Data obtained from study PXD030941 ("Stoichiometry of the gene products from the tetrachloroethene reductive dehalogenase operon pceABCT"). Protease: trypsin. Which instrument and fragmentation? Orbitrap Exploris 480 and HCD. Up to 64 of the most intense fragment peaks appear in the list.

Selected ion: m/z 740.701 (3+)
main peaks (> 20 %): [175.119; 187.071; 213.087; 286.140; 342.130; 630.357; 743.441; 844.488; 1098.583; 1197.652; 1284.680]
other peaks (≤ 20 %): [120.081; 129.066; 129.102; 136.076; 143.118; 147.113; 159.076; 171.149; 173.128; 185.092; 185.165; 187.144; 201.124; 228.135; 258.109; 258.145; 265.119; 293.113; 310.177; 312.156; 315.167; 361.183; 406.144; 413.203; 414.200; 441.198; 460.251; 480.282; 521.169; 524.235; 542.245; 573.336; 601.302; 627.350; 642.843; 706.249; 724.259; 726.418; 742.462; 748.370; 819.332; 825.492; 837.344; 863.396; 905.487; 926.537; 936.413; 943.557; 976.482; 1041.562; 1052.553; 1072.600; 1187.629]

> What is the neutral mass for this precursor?
2219.081 Da. Working: subtract the proton mass 1.00728 from the m/z, then multiply by 3.

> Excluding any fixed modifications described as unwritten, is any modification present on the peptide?
No, there is none to report.

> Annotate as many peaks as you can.
175.119,y1
361.183,y3
460.251,y4
573.336,y5
630.357,y6
743.441,y7
844.488,y8
943.557,y9
1072.600,y10
1187.629,y11
1284.680,y12
642.843,y12++
293.113,b2
724.259,b7
837.344,b8
936.413,b9
726.418,y7-NH3
926.537,y9-NH3
406.144,b3-H2O
521.169,b4-H2O
706.249,b7-H2O
819.332,b8-H2O
265.119,a2
159.076,internal DA-CO
173.128,internal VT-CO
185.092,internal PD-CO
187.071,internal DA
201.124,internal VT
213.087,internal PD
228.135,internal GGL
286.140,internal VAD
312.156,internal VPD
342.130,internal PDE
441.198,internal VPDE
542.245,internal PDEVT
136.076,Y immonium

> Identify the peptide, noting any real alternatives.
EYMDAGGLVPDEVTIGIVADR
Confidence: 99%
Likely also present: GAEFVLDFPPEMK, charge 2, m/z 740.36; its peaks: b2 129.066, y1 147.113, b3 258.109, y5 601.302, y6 748.370, y7 863.396, b9 976.482